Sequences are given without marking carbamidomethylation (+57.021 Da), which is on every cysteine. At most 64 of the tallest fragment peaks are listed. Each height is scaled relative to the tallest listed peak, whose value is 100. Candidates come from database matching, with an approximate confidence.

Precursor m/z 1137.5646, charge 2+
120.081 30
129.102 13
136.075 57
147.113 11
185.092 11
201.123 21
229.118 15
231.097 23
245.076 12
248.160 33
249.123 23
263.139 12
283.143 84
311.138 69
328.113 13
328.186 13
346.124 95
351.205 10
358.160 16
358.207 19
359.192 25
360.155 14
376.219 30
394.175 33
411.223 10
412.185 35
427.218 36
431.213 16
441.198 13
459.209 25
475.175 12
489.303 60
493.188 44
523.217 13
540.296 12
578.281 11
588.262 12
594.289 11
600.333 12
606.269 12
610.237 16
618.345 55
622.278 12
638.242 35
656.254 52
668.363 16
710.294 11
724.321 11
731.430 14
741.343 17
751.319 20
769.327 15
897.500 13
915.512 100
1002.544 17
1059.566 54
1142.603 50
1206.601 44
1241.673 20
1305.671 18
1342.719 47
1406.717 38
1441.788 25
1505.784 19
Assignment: YFTEDIVTVM(+15.99)GSPSIELQTK
Confidence in the match: 99%
Calculated mass: 2273.1137 Da | Precursor error: +0.4 ppm | Backbone bonds with an ion: 16 of 19 | Observed mass: 2273.115 Da
Peak labels:
120.081  imm(F)
129.102  y(1)-H2O
136.075  imm(Y)
147.113  y(1)
185.092  internal SP
201.123  internal VT
229.118  internal DI
231.097  internal TE
245.076  internal ED
248.160  y(2)
249.123  internal FT
283.143  a(2)
311.138  b(2)
328.113  internal TED-H2O
328.186  internal DIV
346.124  internal TED
358.160  internal EDI
358.207  y(3)-H2O
359.192  y(3)-NH3
376.219  y(3)
394.175  b(3)-H2O
412.185  b(3)
427.218  internal PSIE
459.209  internal TEDI
489.303  y(4)
493.188  internal FTED
523.217  b(4)-H2O
600.333  y(5)-H2O
618.345  y(5)
638.242  b(5)-H2O
656.254  b(5)
668.363  internal PSIELQ
731.430  y(6)
897.500  y(8)-H2O
915.512  y(8)
1002.544  y(9)
1059.566  y(10)
1142.603  y(11)-CH4SO
1206.601  y(11)
1241.673  y(12)-CH4SO
1305.671  y(12)
1342.719  y(13)-CH4SO
1406.717  y(13)
1441.788  y(14)-CH4SO
1505.784  y(14)

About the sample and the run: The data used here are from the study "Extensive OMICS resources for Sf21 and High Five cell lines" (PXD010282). The study's record names Spodoptera frugiperda and Trichoplusia ni. Sample details: strain: Sf21; material: cells; extract: tryptic peptides, high pH reversed-phase prefractionated; method: MaxQuant Andromeda peak list, HCD FTMS. enzyme=trypsin. The peak lists were processed by MaxQuant, which moves fragments of known charge to their 1+ m/z.